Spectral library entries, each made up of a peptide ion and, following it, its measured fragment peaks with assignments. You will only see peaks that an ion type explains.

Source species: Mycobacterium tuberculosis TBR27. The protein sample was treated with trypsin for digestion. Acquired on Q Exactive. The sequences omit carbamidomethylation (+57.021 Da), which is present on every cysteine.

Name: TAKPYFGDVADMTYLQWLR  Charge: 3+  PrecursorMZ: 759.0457
120.081  18 imm F
136.076  36 imm Y
145.097  19 a2
159.092  5 imm W
173.092  11 b2
175.119  55 y1
200.140  10 int(AK)
205.099  5 int(FG)
233.128  19 int(PY-CO)
237.123  17 int(TY-CO)
242.149  8 int(LQ)
249.159  9 int(YL-CO)
261.123  20 int(PY)
265.119  10 int(TY)
271.176  6 y2-NH3
277.154  4 int(YL)
286.139  7 int(DVA)
288.203  29 y2
301.187  5 b3
320.124  8 int(FGD)
330.110  10 int(DMT-H2O)
348.123  4 int(DMT)
405.213  5 int(YLQ)
408.190  12 int(PYF)
440.713  12 b8²⁺
457.255  9 y3-NH3
465.215  6 int(PYFG)
474.282  57 y3
561.304  6 b5
580.238  39 int(PYFGD)
585.318  12 y4-NH3
602.341  79 y4
679.307  12 int(PYFGDV)
698.399  6 y5-NH3
715.424  100 y5
765.388  6 b7
878.487  88 y6
880.411  51 b8
979.534  74 y7
1092.565  4 y8-H2O
1110.582  24 y8
1165.549  18 b11
1207.584  6 y9-H2O
1225.602  29 y9
Certainty: secure, 99%